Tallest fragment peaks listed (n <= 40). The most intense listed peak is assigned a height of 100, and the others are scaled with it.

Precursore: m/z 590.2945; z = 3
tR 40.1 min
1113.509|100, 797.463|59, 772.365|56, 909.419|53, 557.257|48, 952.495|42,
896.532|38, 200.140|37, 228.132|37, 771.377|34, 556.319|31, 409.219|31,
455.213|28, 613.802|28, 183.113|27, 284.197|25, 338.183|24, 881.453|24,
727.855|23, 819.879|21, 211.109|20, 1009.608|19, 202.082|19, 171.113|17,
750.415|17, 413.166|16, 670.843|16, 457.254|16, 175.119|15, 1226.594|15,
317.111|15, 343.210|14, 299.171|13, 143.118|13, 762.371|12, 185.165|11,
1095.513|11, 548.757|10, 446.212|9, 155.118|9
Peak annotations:
mz,ion
175.119,y1
409.219,y3
772.365,y6
909.419,y7
455.213,y7^2
1113.509,y9
557.257,y9^2
1226.594,y10
613.802,y10^2
727.855,y12^2
771.377,y13^2
228.132,b2
762.371,b13^2
446.212,y7-H2O^2
1095.513,y9-H2O
819.879,y14-NH3^2
211.109,b2-NH3
413.166,b4-NH3
200.140,a2
143.118,int. IG-CO
171.113,int. IG
202.082,int. NS
284.197,int. LIG
317.111,int. NSD
Best hit: LNSDLIGFHTFDYAR (confidence 99%)
Mods: none; Formula: C81H117N21O24; Theoretical neutral mass: 1767.8580 Da; Mass error: +2.1 ppm; Share of listed intensity explained: 65%; Bond coverage: 9 of 14; Observed mass: 1767.862 Da; Peptide ends: one end was not made by the enzyme; Order not fixed by the main ion series: L1-N2, D4-L5, G7-F8, T10-D12

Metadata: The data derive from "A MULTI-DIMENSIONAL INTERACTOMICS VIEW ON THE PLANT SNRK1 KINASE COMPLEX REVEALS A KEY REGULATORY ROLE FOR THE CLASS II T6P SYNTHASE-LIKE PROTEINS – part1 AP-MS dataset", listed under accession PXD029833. The biological material was derived from Arabidopsis thaliana. The peptides result from digestion with trypsin.